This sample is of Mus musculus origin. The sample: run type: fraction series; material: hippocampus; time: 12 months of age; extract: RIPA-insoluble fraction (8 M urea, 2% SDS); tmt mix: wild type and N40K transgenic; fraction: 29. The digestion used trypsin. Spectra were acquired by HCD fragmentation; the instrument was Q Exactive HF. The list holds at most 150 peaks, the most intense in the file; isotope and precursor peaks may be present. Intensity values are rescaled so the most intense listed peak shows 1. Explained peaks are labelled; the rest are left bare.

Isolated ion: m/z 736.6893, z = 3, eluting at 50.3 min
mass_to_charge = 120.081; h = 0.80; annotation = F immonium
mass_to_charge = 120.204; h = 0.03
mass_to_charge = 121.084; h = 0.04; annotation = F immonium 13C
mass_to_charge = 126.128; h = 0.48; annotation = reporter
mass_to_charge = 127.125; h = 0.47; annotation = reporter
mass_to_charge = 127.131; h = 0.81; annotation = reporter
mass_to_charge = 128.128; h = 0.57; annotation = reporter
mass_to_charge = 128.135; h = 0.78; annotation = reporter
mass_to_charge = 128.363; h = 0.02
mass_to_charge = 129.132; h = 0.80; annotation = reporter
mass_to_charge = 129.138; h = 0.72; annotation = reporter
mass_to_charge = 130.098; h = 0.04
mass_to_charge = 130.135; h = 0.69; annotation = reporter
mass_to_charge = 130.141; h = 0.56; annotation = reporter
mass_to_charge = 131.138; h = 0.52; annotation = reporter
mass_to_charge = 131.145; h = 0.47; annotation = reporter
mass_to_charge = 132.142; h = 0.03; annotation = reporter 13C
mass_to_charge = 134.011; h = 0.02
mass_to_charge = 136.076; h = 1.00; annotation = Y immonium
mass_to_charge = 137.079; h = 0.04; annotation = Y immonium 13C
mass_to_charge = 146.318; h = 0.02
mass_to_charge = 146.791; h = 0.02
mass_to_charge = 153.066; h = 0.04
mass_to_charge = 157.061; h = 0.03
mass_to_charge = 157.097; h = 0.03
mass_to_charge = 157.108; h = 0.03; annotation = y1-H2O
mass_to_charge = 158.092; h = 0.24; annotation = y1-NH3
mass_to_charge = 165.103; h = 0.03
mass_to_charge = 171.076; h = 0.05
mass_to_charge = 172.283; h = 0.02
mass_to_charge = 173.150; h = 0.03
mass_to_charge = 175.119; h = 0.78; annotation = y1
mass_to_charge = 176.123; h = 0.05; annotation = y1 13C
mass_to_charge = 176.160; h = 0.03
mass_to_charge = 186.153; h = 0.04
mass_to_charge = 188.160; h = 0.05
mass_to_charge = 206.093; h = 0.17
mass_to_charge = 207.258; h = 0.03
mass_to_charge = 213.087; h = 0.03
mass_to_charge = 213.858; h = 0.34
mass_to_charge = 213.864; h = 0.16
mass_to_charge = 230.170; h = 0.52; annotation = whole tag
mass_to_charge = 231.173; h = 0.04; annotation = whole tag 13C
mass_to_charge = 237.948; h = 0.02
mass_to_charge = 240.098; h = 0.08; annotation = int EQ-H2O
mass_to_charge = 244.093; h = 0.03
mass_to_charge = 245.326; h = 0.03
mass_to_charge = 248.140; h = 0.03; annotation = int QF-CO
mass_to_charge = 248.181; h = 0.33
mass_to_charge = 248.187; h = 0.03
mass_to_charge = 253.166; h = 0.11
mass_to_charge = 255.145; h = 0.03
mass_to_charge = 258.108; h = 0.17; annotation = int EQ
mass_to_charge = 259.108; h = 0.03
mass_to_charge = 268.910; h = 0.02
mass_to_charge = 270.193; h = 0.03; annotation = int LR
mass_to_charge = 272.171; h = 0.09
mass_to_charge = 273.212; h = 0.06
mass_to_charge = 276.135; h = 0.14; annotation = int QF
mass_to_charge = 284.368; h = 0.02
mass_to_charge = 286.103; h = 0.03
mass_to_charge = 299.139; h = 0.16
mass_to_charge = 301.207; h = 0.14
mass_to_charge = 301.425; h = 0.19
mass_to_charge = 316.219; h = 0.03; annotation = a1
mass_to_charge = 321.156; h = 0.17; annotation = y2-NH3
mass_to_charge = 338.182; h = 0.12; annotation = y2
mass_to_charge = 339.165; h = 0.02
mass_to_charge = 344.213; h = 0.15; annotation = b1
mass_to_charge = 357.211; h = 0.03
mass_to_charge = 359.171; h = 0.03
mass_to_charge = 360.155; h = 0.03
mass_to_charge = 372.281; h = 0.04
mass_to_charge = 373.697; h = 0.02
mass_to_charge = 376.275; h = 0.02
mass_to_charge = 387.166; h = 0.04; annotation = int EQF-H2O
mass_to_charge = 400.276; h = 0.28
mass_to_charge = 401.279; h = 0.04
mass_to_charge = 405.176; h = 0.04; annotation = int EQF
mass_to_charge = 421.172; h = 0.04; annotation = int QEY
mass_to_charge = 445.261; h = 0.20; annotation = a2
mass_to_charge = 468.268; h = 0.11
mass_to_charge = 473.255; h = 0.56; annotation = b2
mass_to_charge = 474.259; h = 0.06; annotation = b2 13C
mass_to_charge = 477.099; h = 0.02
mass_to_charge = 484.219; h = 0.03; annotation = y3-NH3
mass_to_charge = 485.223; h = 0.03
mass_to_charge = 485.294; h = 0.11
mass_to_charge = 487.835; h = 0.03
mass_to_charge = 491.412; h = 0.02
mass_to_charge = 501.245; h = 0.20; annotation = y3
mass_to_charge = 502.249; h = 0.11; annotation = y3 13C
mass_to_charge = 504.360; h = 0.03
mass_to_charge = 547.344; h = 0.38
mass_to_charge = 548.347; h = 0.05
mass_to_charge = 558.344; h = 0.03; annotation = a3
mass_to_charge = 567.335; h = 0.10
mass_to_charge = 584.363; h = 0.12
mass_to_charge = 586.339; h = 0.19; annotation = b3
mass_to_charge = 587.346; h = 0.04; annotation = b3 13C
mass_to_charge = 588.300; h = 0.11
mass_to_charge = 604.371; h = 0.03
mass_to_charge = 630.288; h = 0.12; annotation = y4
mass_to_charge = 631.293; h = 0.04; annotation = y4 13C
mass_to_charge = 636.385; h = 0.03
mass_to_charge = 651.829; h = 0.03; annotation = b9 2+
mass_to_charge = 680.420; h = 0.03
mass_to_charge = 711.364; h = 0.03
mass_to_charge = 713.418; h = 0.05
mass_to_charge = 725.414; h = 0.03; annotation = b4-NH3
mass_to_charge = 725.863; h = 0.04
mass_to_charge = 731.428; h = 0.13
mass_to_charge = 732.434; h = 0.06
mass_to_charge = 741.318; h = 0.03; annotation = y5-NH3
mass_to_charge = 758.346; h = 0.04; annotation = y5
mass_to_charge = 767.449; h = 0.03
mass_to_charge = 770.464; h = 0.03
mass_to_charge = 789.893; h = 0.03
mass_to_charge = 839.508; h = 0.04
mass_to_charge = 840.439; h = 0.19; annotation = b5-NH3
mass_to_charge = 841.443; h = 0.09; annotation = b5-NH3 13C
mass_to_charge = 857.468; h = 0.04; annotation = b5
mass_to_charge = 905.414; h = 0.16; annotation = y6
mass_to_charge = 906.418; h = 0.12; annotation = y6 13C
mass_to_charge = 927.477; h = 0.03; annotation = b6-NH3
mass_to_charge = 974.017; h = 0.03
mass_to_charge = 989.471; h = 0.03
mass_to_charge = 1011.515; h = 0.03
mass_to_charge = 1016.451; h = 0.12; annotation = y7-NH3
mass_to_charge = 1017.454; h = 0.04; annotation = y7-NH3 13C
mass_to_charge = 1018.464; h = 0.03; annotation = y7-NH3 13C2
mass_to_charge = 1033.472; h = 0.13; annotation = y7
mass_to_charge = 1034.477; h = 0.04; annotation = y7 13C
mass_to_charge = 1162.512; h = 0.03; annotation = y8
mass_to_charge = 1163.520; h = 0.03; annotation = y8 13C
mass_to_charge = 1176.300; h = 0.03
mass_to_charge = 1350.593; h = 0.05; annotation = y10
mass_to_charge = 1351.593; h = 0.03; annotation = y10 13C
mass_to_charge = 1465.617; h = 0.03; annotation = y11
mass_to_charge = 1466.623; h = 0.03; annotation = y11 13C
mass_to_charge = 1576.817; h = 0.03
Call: (tmt)-NELRDSTEQFQEYYR with an M+1 precursor
Reliability: 0.90
Elemental formula: C93[13C]4H144N25[15N]O33
Theoretical neutral mass: 2206.0494 Da
Matched intensity: 75%
Stretches of unproven order: S6-T7